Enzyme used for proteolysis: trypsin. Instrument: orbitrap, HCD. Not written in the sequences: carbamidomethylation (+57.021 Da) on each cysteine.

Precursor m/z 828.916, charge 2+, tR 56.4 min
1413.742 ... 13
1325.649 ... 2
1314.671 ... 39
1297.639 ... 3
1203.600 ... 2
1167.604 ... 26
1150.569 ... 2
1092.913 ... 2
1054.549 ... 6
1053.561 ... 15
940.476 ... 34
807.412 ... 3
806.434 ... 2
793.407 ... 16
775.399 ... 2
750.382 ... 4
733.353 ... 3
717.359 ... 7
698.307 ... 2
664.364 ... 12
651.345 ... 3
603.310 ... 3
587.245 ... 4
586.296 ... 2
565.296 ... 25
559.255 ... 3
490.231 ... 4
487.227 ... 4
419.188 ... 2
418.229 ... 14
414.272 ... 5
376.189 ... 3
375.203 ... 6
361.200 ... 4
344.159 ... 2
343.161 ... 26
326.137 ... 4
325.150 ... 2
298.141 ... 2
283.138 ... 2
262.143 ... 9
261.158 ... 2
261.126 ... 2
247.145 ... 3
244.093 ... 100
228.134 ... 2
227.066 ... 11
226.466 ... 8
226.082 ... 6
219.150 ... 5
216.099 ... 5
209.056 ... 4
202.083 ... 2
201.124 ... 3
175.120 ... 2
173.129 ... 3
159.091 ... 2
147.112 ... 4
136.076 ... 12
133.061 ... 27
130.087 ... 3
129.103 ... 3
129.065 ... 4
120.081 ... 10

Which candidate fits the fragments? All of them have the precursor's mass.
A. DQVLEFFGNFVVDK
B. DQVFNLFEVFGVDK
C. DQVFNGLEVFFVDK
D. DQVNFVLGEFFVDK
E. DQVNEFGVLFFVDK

DQVFNLFEVFGVDK (B).

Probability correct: 99%
Identified fragments: b2 244.093 | y11 1314.671 | y8 940.476 | y10 1167.604 | b3 343.161 | y5 565.296 | y7 793.407 | y9 1053.561 | y4 418.229 | y12 1413.742 | y6 664.364 | b2-NH3 227.066 | immonium F 120.081 | b6 717.359 | int. QVF 375.203 | b2-H2O 226.082 | a2 216.099 | int. VF-CO 219.150 | b5-NH3 587.245 | b4 490.231 | y1 147.112 | b3-NH3 326.137 | y1-H2O 129.103 | y1-NH3 130.087 | int. VF 247.145 | int. FEV 376.189 | y11-NH3 1297.639 | int. LF 261.158 | y10-NH3 1150.569 | int. FGVD 419.188 | int. QV 228.134 | y7-H2O 775.399 | b3-H2O 325.150